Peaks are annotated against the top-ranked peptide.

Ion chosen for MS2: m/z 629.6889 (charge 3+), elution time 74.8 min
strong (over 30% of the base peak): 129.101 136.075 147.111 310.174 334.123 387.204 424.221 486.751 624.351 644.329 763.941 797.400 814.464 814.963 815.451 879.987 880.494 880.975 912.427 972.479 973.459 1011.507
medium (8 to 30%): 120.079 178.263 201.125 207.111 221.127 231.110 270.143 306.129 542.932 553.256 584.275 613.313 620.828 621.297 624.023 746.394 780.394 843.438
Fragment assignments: 147.111 = y1 +K | 310.174 = y2 +Y | 424.221 = y3 +N | 553.256 = y4 +E | 763.941 = y13^2+ | 814.464 = y14^2+ +T | 879.987 = y15^2+ +M | 129.101 = y1-H2O | 624.351 = b6-H2O | 624.023 = p-NH3^3+ | 270.143 = int TPA | 136.075 = imm. Y | 814.963 = y14^2+ M+1 | 880.494 = y15^2+ M+1
Peptide call: KMTPALNRPVLLENYK (highly likely)
PTMs: none
Chemical formula: C85H143N23O23S
Calculated monoisotopic mass: 1886.0448 Da
Cleavages seen: 7 of 15
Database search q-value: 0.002
Residues the ladder does not order: P4-L12

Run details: The sample: organism: Saccharomyces cerevisiae. Cleaved with trypsin. Precursor fragmentation: HCD.